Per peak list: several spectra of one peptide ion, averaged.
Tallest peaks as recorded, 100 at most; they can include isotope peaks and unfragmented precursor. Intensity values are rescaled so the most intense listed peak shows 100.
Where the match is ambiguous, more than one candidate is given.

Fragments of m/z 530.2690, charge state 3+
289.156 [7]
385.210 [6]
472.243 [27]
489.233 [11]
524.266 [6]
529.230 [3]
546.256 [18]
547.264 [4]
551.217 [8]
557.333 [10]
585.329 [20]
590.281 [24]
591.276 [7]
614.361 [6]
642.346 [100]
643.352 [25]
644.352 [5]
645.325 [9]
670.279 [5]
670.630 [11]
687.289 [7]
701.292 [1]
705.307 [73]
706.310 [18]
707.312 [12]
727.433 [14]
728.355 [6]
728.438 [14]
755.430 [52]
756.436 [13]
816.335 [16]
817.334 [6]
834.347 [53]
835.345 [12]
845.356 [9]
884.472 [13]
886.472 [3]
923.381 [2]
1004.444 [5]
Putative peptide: RLDSIGLEN(+0.98)TEANR
Reliability: near certain, 99%
PTMs: deamidation on N9; Theoretical neutral mass: 1587.7853 Da; Matched intensity: 85%; Backbone bonds with an ion: 9 of 13
Fragment assignments: y2 (289.156), b3 (385.210), b4 (472.243), y4 (489.233), parent-H2O(3+) (524.266), a5 (557.333), b5 (585.329), y5 (590.281), y5+i (591.276), a6 (614.361), b6 (642.346), b6+i (643.352), b6+2i (644.352), y6-H2O (687.289), y6 (705.307), y6+i (706.310), y6+2i (707.312), a7 (727.433), b7 (755.430), b7+i (756.436), y7-H2O (816.335), y7-H2O+i (817.334), y7 (834.347), y7+i (835.345), b8 (884.472), y9 (1004.444)

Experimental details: The sample comes from Zea mays. Ion dissociation was performed by CID.